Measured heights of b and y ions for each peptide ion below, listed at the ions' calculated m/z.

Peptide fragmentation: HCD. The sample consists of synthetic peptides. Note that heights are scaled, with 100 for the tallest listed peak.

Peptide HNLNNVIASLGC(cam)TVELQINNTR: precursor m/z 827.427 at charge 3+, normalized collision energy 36
175.119 39 y(1)
252.109 9 b(2)
346.677 15 b(6)^2
390.210 10 y(3)
403.219 27 b(7)^2
438.738 15 b(8)^2
504.252 52 y(4)
593.279 53 b(5)
617.337 46 y(5)
692.347 100 b(6)
745.395 61 y(6)
805.432 49 b(7)
858.479 66 y(7)
876.469 36 b(8)
963.501 33 b(9)
987.522 85 y(8)
1086.590 16 y(9)
1187.638 16 y(10)
1347.669 11 y(11)
1404.690 37 y(12)

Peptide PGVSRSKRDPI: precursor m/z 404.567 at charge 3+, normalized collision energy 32
155.081 4 b(2)
229.155 12 y(2)
479.775 5 y(8)^2
492.273 9 b(9)^2
529.309 10 y(9)^2
540.799 2 b(10)^2
557.820 100 y(10)^2
715.410 4 y(6)

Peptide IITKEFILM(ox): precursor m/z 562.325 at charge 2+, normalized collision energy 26
166.053 84 y(1)
227.175 29 b(2)
279.137 49 y(2)
328.223 3 b(3)
392.221 4 y(3)
456.318 2 b(4)
505.783 2 y(8)^2
539.290 2 y(4)
585.361 5 b(5)
668.332 1 y(5)
732.429 32 b(6)
796.427 7 y(6)
845.513 49 b(7)
897.475 100 y(7)
958.597 49 b(8)
1010.559 12 y(8)

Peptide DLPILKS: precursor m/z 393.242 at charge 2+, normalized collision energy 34
106.050 8 y(1)
229.118 16 b(2)
234.145 39 y(2)
279.186 100 y(5)^2
347.229 37 y(3)
460.313 18 y(4)
557.366 58 y(5)

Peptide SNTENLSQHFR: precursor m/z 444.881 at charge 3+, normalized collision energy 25
175.119 8 y(1)
202.082 37 b(2)
230.127 4 y(3)^2
294.156 1 y(4)^2
303.130 5 b(3)
322.187 13 y(2)
337.672 18 y(5)^2
394.214 11 y(6)^2
451.236 51 y(7)^2
459.246 20 y(3)
515.757 33 y(8)^2
566.281 100 y(9)^2
587.305 14 y(4)
623.302 8 y(10)^2
674.337 36 y(5)
787.421 8 y(6)
901.464 13 y(7)
1030.506 1 y(8)

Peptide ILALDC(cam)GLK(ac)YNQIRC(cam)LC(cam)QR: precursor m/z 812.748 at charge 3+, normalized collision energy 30
175.119 4 y(1)
227.175 100 b(2)
298.213 68 b(3)
411.297 3 b(4)
446.716 3 y(6)^2
624.308 10 y(9)^2
705.840 27 y(10)^2
790.893 31 y(11)^2
847.435 12 y(12)^2
875.946 51 y(13)^2
955.961 80 y(14)^2
1013.474 93 y(15)^2
1070.016 48 y(16)^2
1105.535 75 y(17)^2

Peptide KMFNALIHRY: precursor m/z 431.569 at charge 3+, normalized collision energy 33
182.081 7 y(1)
238.124 16 y(3)^2
260.143 3 b(2)
294.666 11 y(4)^2
338.182 20 y(2)
351.208 2 y(5)^2
386.727 2 y(6)^2
407.211 3 b(3)
443.748 4 y(7)^2
475.241 92 y(3)
517.283 6 y(8)^2
521.254 7 b(4)
582.803 4 y(9)^2
588.325 100 y(4)
592.291 23 b(5)
701.409 26 y(5)
705.375 7 b(6)
772.446 17 y(6)
886.489 20 y(7)
1033.558 5 y(8)

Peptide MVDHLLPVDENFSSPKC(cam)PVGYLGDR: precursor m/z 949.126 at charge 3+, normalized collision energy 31
175.119 34 y(1)
231.116 4 b(2)
312.161 12 y(5)^2
346.143 2 b(3)
347.167 12 y(3)
460.251 9 y(4)
483.202 49 b(4)
510.763 2 b(9)^2
518.748 5 y(9)^2
575.284 2 b(10)^2
582.795 2 y(10)^2
596.286 74 b(5)
623.315 6 y(5)
631.322 15 y(11)^2
674.838 4 y(12)^2
680.336 24 y(6)
705.840 2 b(12)^2
709.370 63 b(6)
718.354 5 y(13)^2
779.405 4 y(7)
791.888 2 y(14)^2
806.423 2 b(7)
848.909 7 y(15)^2
876.457 76 y(8)
913.431 12 y(16)^2
970.944 10 y(17)^2
985.461 5 b(17)^2
1020.478 16 y(18)^2
1036.488 34 y(9)
1069.005 100 y(19)^2
1125.547 45 y(20)^2
1149.561 6 b(10)
1164.583 9 y(10)
1182.089 11 y(21)^2
1250.618 2 y(22)^2
1261.636 54 y(11)
1263.604 17 b(11)
1348.668 21 y(12)
1435.700 18 y(13)
1582.768 4 y(14)
1584.736 6 b(14)
1696.811 2 y(15)

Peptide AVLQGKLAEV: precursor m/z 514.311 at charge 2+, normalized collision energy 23
118.086 15 y(1)
171.113 50 b(2)
247.129 7 y(2)
284.197 22 b(3)
318.166 2 y(3)
372.716 5 y(7)^2
391.250 2 b(8)^2
412.255 9 b(4)
429.258 100 y(8)^2
431.250 2 y(4)
455.771 15 b(9)^2
469.277 1 b(5)
478.792 4 y(9)^2
559.345 3 y(5)
597.372 2 b(6)
616.366 62 y(6)
710.456 7 b(7)
744.425 44 y(7)
781.493 19 b(8)
857.509 62 y(8)
910.536 27 b(9)

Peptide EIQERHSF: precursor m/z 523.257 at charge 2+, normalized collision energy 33
166.086 19 y(1)
243.134 7 b(2)
253.118 23 y(2)
371.193 4 b(3)
390.177 10 y(3)
397.201 16 b(6)^2
402.193 17 y(6)^2
440.717 33 b(7)^2
458.735 18 y(7)^2
546.278 20 y(4)
656.336 19 b(5)
675.321 33 y(5)
793.395 15 b(6)
803.379 100 y(6)